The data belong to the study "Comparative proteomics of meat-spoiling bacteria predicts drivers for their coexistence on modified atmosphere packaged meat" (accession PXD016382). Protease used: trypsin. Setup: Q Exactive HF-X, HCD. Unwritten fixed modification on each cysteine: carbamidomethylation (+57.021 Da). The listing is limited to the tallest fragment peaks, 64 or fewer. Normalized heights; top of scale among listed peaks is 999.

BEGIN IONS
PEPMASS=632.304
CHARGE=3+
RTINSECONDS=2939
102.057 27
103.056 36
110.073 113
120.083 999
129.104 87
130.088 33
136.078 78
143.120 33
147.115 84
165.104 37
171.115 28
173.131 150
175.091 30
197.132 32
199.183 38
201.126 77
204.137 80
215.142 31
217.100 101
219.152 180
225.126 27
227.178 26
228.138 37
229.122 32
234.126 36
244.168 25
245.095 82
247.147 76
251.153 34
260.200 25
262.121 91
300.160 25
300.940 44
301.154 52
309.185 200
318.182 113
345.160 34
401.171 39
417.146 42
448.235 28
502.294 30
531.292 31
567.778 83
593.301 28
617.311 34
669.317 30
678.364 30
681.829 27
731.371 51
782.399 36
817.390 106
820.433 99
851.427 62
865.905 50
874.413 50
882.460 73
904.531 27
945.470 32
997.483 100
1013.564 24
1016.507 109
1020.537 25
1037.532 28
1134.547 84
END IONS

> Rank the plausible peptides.
FNGDVEVHDGFFNVNGK
Posterior probability: 99%

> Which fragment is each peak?
102.057,imm E
110.073,imm H
120.083,imm F
129.104,y1-H2O
130.088,y1-NH3
147.115,y1
201.126,VE-CO internal
204.137,y2
229.122,VE internal
234.126,a2
245.095,b2-NH3
262.121,b2
301.154,y3-NH3
318.182,y3
401.171,GDVE internal
417.146,b4-NH3
531.292,y5
567.778,y10++
617.311,y11++
678.364,y6
681.829,y12++
731.371,y13++
817.390,y15++
865.905,y16-NH3++
874.413,y16++
882.460,y8
997.483,y9
1134.547,y10

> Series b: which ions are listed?
b2.

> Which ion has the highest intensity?
The peak at m/z 120.083 is the ion imm F, which here means the immonium ion of phenylalanine.

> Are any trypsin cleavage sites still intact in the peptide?
Missed sites: 0.